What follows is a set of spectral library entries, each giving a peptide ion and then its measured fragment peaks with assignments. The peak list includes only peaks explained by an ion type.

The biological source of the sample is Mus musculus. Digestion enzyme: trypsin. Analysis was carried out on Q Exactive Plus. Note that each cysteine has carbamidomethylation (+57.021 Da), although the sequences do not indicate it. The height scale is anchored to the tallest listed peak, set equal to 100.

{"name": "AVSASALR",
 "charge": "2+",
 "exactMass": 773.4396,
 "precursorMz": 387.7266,
 "moz": [60.045,72.081,86.097,112.087,131.081,143.118,159.076,171.113,175.119,240.134,258.144,271.176,288.203,317.144,359.239,446.271,517.309,586.329,604.340],
 "rel_int": [2,80,8,1,7,100,5,31,13,4,4,2,2,2,3,19,11,4,90],
 "ann": ["immonium S","immonium V","immonium L/I","immonium R-NH3","SA-CO internal","a2","SA internal","b2","y1","b3-H2O","b3","y2-NH3","y2","SASA internal","y3","y4","y5","y6-H2O","y6"]}
Chance of being right: 99%

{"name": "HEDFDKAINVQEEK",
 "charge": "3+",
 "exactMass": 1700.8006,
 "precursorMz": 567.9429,
 "moz": [120.081,129.102,130.086,147.113,186.123,214.119,228.134,239.114,244.129,245.076,249.098,258.110,258.145,267.108,276.155,364.124,382.136,387.191,405.198,413.180,422.182,471.220,478.728,501.209,515.245,516.231,529.203,533.255,626.224,632.325,644.230,729.339,746.369,772.326,825.353,843.363,859.452,930.489],
 "rel_int": [27,100,21,31,10,7,19,21,8,8,11,13,33,44,26,11,22,17,14,20,17,8,6,8,11,17,17,22,6,30,49,9,66,18,18,12,42,33],
 "ann": ["immonium F","y1-H2O","y1-NH3","y1","NV-CO internal","NV internal","IN internal","a2","DK internal","ED internal","b2-H2O","QE internal","y2-H2O","b2","y2","b3-H2O","b3","y3-H2O","y3","b7-H2O++","b7++","NVQE internal","b8++","a4","y4-H2O","y4-NH3","b4","y4","b5-H2O","y5","b5","y6-NH3","y6","b6","b7-H2O","b7","y7","y8"]}
Chance of being right: 99%